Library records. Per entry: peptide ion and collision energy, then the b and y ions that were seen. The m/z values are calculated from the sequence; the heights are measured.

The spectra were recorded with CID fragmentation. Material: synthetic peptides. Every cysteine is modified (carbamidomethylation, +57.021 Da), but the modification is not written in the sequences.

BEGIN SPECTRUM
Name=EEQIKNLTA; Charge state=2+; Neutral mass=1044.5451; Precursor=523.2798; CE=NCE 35
956.505[12] = b8
916.510[24] = y8
855.457[277] = b7
787.467[169] = y7
742.373[9] = b6
659.409[203] = y6
628.330[31] = b5
546.325[735] = y5
500.235[259] = b4
478.756[999] = b8++
428.232[35] = b7++
418.230[110] = y4
394.237[115] = y7++
387.151[98] = b3
304.187[24] = y3
259.092[77] = b2
191.103[306] = y2
END SPECTRUM

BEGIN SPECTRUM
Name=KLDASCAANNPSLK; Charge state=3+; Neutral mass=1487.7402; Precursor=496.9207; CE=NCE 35
1229.558[1] = b12
1061.504[1] = y10
1045.473[3] = b10
931.430[13] = b9
817.387[64] = b8
814.442[195] = y8
746.350[250] = b7
743.405[365] = y7
680.830[44] = y13++
675.313[201] = b6
672.367[999] = y6
671.825[116] = b13++
624.288[59] = y12++
615.283[144] = b12++
571.767[19] = b11++
566.774[42] = y11++
558.325[219] = y5
531.256[21] = y10++
523.240[352] = b10++
515.282[124] = b5
487.740[187] = y9++
466.219[154] = b9++
444.282[314] = y4
428.250[72] = b4
409.197[661] = b8++
407.725[212] = y8++
373.679[410] = b7++
372.206[232] = y7++
357.213[42] = b3
347.229[26] = y3
338.160[157] = b6++
336.687[128] = y6++
279.666[30] = y5++
260.197[21] = y2
258.145[17] = b5++
242.186[23] = b2
222.644[25] = y4++
179.110[10] = b3++
174.118[1] = y3++
147.113[25] = y1
END SPECTRUM

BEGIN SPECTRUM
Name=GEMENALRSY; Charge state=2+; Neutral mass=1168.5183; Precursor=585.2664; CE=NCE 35
988.452[217] = b9
983.461[73] = y8
901.420[999] = b8
852.421[127] = y7
745.319[148] = b7
723.378[186] = y6
632.234[119] = b6
609.336[126] = y5
561.197[54] = b5
538.298[308] = y4
494.729[183] = b9++
492.234[360] = y8++
451.213[180] = b8++
447.154[66] = b4
425.214[559] = y3
362.193[1] = y6++
318.112[31] = b3
269.113[574] = y2
187.071[20] = b2
182.081[106] = y1
END SPECTRUM

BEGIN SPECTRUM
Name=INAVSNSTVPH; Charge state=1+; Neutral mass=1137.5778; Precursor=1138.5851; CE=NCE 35
1025.501[38] = y10
983.516[76] = b10
911.458[74] = y9
886.463[999] = b9
840.421[105] = y8
787.394[195] = b8
741.353[144] = y7
686.347[36] = b7
654.321[57] = y6
599.315[68] = b6
540.278[64] = y5
485.272[14] = b5
453.246[110] = y4
398.240[53] = b4
352.198[16] = y3
END SPECTRUM

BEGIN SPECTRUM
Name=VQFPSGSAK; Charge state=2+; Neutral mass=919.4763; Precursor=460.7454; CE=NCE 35
821.415[9] = y8
774.378[4] = b8
703.341[1] = b7
693.357[999] = y7
616.309[2] = b6
559.287[1] = b5
546.288[273] = y6
472.255[1] = b4
449.235[5] = y5
411.211[42] = y8++
375.203[210] = b3
362.203[2] = y4
347.182[12] = y7++
305.182[1] = y3
273.648[5] = y6++
228.134[369] = b2
218.150[1] = y2
147.113[1] = y1
END SPECTRUM

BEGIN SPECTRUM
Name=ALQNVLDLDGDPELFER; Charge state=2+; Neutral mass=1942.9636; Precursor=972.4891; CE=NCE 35
1769.859[41] = b16
1640.817[77] = b15
1631.791[63] = y14
1517.748[43] = y13
1493.748[131] = b14
1418.680[494] = y12
1380.664[55] = b13
1305.596[448] = y11
1251.622[9] = b12
1190.569[277] = y10
1154.569[478] = b11
1077.485[695] = y9
1039.542[79] = b10
982.520[72] = b9
962.458[431] = y8
905.436[160] = y7
880.429[155] = y15++
867.493[334] = b8
816.399[13] = y14++
790.409[999] = y6
759.378[5] = y13++
754.409[149] = b7
693.357[19] = y5
653.302[5] = y11++
639.382[133] = b6
564.314[125] = y4
539.246[7] = y9++
526.298[206] = b5
451.230[176] = y3
427.230[35] = b4
313.187[10] = b3
304.162[44] = y2
END SPECTRUM

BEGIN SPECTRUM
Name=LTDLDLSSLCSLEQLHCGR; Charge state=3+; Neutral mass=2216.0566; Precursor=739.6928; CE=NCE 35
1575.757[1] = b14
1259.562[2] = y10
1205.572[2] = b11
1118.540[4] = b10
1099.531[5] = y9
1052.494[150] = y18++
1012.499[3] = y8
1001.970[999] = y17++
993.469[35] = b17++
958.509[16] = b9
944.456[238] = y16++
913.454[7] = b16++
899.415[8] = y7
887.914[609] = y15++
845.425[10] = b8
830.401[286] = y14++
773.859[473] = y13++
770.373[7] = y6
758.393[26] = b7
730.343[191] = y12++
686.827[93] = y11++
671.361[71] = b6
642.314[9] = y5
630.285[89] = y10++
558.277[83] = b5
550.269[29] = y9++
529.230[19] = y4
506.753[4] = y8++
450.211[3] = y7++
443.250[42] = b4
392.171[14] = y3
330.166[58] = b3
321.661[1] = y5++
265.119[4] = y4++
232.140[2] = y2
215.139[15] = b2
END SPECTRUM

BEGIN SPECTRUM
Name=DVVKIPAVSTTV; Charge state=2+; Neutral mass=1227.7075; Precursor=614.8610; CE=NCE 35
1111.636[5] = b11
1014.619[52] = y10
1010.588[127] = b10
915.551[70] = y9
909.540[74] = b9
822.508[999] = b8
787.456[97] = y8
723.440[61] = b7
674.372[349] = y7
652.403[15] = b6
577.319[12] = y6
557.348[9] = y11++
556.322[313] = b11++
555.350[340] = b5
507.813[105] = y10++
506.282[57] = y5
458.279[1] = y9++
455.274[9] = b9++
442.266[61] = b4
411.758[26] = b8++
407.214[353] = y4
362.224[1] = b7++
320.182[22] = y3
314.171[42] = b3
219.134[81] = y2
215.103[28] = b2
END SPECTRUM

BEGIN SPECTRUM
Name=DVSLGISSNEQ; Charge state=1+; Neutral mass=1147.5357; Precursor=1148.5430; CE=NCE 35
1033.516[22] = y10
1002.474[999] = b10
934.448[642] = y9
873.431[103] = b9
847.416[347] = y8
759.388[60] = b8
734.332[392] = y7
677.310[76] = y6
672.356[112] = b7
585.324[146] = b6
564.226[262] = y5
477.194[32] = y4
472.240[32] = b5
415.219[4] = b4
390.162[21] = y3
END SPECTRUM

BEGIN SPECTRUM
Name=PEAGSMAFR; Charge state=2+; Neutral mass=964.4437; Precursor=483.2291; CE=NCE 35
868.398[158] = y8
791.339[16] = b8
739.356[999] = y7
668.318[286] = y6
644.271[9] = b7
611.297[84] = y5
573.234[19] = b6
524.265[73] = y4
442.193[35] = b5
393.224[45] = y3
355.161[37] = b4
334.663[10] = y6++
322.187[21] = y2
306.152[2] = y5++
298.140[157] = b3
227.103[314] = b2
175.119[40] = y1
END SPECTRUM

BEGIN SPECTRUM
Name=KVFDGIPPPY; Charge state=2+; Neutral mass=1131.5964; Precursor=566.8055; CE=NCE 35
1004.509[1] = y9
951.530[4] = b9
905.440[7] = y8
854.477[37] = b8
758.372[33] = y7
757.424[64] = b7
660.372[897] = b6
643.345[16] = y6
586.324[5] = y5
547.287[6] = b5
490.266[11] = b4
476.269[45] = b9++
473.239[999] = y4
427.742[18] = b8++
379.216[9] = b7++
376.187[78] = y3
375.239[12] = b3
279.134[51] = y2
274.147[1] = b5++
228.171[2] = b2
182.081[4] = y1
END SPECTRUM

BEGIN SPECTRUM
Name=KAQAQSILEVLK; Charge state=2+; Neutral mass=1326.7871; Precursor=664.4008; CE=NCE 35
1199.699[908] = y11
1181.689[702] = b11
1128.662[457] = y10
1068.605[999] = b10
1000.604[805] = y9
969.536[912] = b9
929.567[402] = y8
840.494[231] = b8
801.508[539] = y7
727.410[226] = b7
714.476[132] = y6
614.326[44] = b6
601.392[410] = y5
600.353[65] = y11++
591.348[130] = b11++
564.835[26] = y10++
534.806[155] = b10++
527.294[144] = b5
488.308[196] = y4
485.272[213] = b9++
465.287[30] = y8++
420.751[89] = b8++
401.258[12] = y7++
399.235[159] = b4
364.208[21] = b7++
359.265[274] = y3
328.198[123] = b3
260.197[268] = y2
200.139[66] = b2
END SPECTRUM